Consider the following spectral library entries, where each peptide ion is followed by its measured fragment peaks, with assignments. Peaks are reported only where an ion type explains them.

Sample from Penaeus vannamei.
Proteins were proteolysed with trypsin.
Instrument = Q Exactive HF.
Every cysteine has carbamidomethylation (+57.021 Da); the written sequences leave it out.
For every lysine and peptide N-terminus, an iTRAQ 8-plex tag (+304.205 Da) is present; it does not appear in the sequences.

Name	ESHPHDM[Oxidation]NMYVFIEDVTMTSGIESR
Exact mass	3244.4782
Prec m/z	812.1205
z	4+
   peak_mz  Abundance assignment
   102.055         16     imm. E
   136.076         23     imm. Y
   262.151         28        y_2
   358.160         13 IED internal
   434.252         16        b_1
   561.298         35        y_5
   634.782         21     b_8 2+
   648.331         33        y_6
   658.340         21        b_3
   700.302         47     b_9 2+
   749.381         58        y_7
   781.834         84    b_10 2+
   831.369        100    b_11 2+
   880.420         32        y_8
   904.903         48    b_12 2+
   981.466         52        y_9
  1083.479         13    b_15 2+
//
ID confidence: very likely
Runners-up: ESHPHDMNM[Oxidation]YVFIEDVTMTSGIESR [long shot]

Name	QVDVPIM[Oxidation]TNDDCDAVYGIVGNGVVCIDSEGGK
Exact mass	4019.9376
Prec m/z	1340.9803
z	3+
   peak_mz  Abundance assignment
   136.076         10     imm. Y
   157.097          4 VG internal
   183.150          3 PI-CO internal
   211.144          4 PI internal
   334.175          5 AVY internal
   433.266         25        b_1
   451.314         14        y_1
   508.334          6        y_2
   532.335         11        b_2
   565.357         23        y_3
   647.361         41        b_3
   694.396          5        y_4
   746.430        100        b_4
   781.434         17        y_5
   896.459         17        y_6
   956.568         16        b_6
  1009.544          7        y_7
  1103.609          8        b_7
  1169.573         18        y_8
  1204.642          3        b_8
  1268.634         11        y_9
  1367.700          4       y_10
  1424.726          6       y_11
//
ID confidence: near certain

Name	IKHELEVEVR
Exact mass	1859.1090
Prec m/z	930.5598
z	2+
   peak_mz  Abundance assignment
   110.072         28     imm. H
   158.094         14    y_1-NH3
   175.119         92        y_1
   274.187        100        y_2
   418.294         51        b_1
   502.299         31        y_4
   679.912         19     b_6 2+
   721.921         15     y_9 2+
   722.423         15 y_9 2+ iso1
   744.428         23        y_6
   793.974         18     b_8 2+
   873.471         19        y_7
   922.054         15 prec-NH3 2+
  1010.524         40        y_8
  1358.833         13        b_6
  1442.828         33        y_9
  1586.964         12        b_8
//
ID confidence: near certain